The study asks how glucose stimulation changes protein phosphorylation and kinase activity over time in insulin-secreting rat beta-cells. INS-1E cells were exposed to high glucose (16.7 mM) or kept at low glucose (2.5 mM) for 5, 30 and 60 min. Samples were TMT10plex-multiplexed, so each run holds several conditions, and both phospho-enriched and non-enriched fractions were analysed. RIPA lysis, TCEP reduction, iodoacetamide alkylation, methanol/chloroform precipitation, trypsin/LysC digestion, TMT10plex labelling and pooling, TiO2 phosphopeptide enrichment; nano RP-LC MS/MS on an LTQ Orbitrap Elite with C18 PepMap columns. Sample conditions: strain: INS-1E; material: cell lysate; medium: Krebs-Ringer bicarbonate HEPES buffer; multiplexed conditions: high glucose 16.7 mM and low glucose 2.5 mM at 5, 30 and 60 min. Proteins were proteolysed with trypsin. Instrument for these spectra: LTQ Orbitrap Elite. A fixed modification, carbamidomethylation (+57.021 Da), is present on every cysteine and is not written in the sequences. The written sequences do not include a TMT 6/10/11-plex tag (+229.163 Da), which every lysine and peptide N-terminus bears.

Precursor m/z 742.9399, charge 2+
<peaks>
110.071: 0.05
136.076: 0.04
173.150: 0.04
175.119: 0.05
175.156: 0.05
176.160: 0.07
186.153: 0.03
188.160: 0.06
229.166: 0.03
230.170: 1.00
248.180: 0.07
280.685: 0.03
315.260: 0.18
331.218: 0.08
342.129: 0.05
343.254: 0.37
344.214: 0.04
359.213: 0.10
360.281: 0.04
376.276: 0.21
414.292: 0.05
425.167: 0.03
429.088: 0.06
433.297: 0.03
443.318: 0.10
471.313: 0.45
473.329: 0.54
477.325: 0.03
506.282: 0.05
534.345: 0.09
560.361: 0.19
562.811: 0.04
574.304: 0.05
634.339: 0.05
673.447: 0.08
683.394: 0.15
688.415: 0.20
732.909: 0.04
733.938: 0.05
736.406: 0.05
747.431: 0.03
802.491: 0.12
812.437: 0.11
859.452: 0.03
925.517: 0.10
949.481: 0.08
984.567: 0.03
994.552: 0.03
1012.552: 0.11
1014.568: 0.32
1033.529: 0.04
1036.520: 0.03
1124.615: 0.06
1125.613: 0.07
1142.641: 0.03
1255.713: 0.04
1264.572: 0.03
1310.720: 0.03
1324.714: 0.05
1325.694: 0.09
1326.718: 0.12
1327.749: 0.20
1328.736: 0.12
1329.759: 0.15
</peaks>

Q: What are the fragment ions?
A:
- 230.170: intact tag
- 473.329: y2
- 471.313: b2
- 343.254: b1
- 1014.568: y7
- 376.276: y1
- 560.361: y3
- 315.260: a1
- 683.394: b4
- 802.491: y5
- 812.437: b5
- 1012.552: b7
- 925.517: b6
- 443.318: a2
- 673.447: y4
- 1125.613: y8-H2O iso1
- 1124.615: y8-H2O
- 733.938: prec-H2O^2+
- 342.129: int. PDE
- 562.811: y8-H2O^2+

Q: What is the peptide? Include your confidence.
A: LQPDELSPK [confident, 99%]

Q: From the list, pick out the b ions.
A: b1, b2, b4, b5, b6 and b7.

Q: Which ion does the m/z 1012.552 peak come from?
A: The annotation at m/z 1012.552 is b7, which stands for the first 7 residues (LQPDELS), charge 1+.